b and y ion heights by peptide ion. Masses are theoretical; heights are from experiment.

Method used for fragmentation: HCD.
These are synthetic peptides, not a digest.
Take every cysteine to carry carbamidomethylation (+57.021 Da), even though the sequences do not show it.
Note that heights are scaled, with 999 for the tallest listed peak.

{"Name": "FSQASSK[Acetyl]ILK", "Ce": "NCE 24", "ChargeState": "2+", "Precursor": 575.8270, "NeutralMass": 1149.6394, "data": [[147.113, 170, "y1"], [235.108, 240, "b2"], [260.197, 110, "y2"], [359.229, 50, "y6^2+"], [363.166, 180, "b3"], [373.281, 60, "y3"], [434.203, 170, "b4"], [458.777, 430, "y8^2+"], [502.293, 250, "y9^2+"], [521.235, 30, "b5"], [543.386, 60, "y4"], [630.419, 190, "y5"], [717.451, 709, "y6"], [778.373, 20, "b7"], [788.488, 999, "y7"], [891.457, 40, "b8"], [916.546, 390, "y8"], [1003.578, 250, "y9"]]}

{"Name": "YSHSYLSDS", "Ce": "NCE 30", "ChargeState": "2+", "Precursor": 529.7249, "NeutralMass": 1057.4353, "data": [[106.050, 869, "y1"], [221.077, 999, "y2"], [251.103, 90, "b2"], [308.109, 180, "y3"], [376.174, 80, "b6^2+"], [388.162, 370, "b3"], [419.690, 50, "b7^2+"], [421.193, 140, "y4"], [475.194, 500, "b4"], [477.204, 90, "b8^2+"], [638.257, 669, "b5"], [751.341, 819, "b6"], [838.373, 320, "b7"], [953.400, 340, "b8"]]}

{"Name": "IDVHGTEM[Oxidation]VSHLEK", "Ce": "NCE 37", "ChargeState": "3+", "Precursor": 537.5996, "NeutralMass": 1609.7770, "data": [[147.113, 669, "y1"], [229.118, 759, "b2"], [263.653, 130, "y4^2+"], [276.155, 420, "y2"], [307.169, 180, "y5^2+"], [312.161, 10, "b6^2+"], [328.187, 30, "b3"], [356.703, 40, "y6^2+"], [376.682, 80, "b7^2+"], [389.239, 669, "y3"], [430.221, 50, "y7^2+"], [450.200, 90, "b8^2+"], [465.246, 240, "b4"], [494.742, 30, "y8^2+"], [522.267, 110, "b5"], [526.298, 500, "y4"], [543.250, 30, "b10^2+"], [545.266, 40, "y9^2+"], [573.777, 110, "y10^2+"], [611.780, 80, "b11^2+"], [613.330, 999, "y5"], [623.315, 130, "b6"], [642.306, 390, "y11^2+"], [691.840, 60, "y12^2+"], [712.399, 360, "y6"], [732.843, 20, "b13^2+"], [749.354, 110, "y13^2+"], [752.357, 310, "b7"], [859.434, 90, "y7"], [899.393, 130, "b8"], [988.477, 50, "y8"], [998.461, 40, "b9"], [1085.493, 30, "b10"], [1089.525, 30, "y9"], [1146.546, 140, "y10"]]}

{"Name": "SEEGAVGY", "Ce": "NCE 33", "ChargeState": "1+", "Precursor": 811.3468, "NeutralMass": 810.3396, "data": [[182.081, 160, "y1"], [217.082, 779, "b2"], [239.103, 290, "y2"], [338.171, 160, "y3"], [346.124, 340, "b3"], [403.146, 270, "b4"], [474.183, 999, "b5"], [573.251, 100, "b6"]]}

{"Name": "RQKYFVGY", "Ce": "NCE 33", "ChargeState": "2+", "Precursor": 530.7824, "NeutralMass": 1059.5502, "data": [[182.081, 809, "y1"], [239.103, 949, "y2"], [285.167, 120, "b2"], [288.666, 70, "b4^2+"], [338.171, 100, "y3"], [362.200, 310, "b5^2+"], [411.735, 360, "b6^2+"], [413.262, 320, "b3"], [440.245, 110, "b7^2+"], [485.239, 20, "y4"], [576.325, 500, "b4"], [723.394, 999, "b5"], [822.462, 579, "b6"], [879.484, 260, "b7"]]}

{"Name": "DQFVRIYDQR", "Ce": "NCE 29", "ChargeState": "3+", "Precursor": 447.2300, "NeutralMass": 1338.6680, "data": [[175.119, 50, "y1"], [244.093, 190, "b2"], [303.178, 999, "y2"], [418.204, 100, "y3"], [425.730, 140, "y6^2+"], [475.264, 390, "y7^2+"], [548.799, 759, "y8^2+"], [581.268, 80, "y4"], [612.828, 20, "y9^2+"], [646.331, 20, "b5"], [694.352, 50, "y5"], [759.415, 10, "b6"], [922.478, 20, "b7"]]}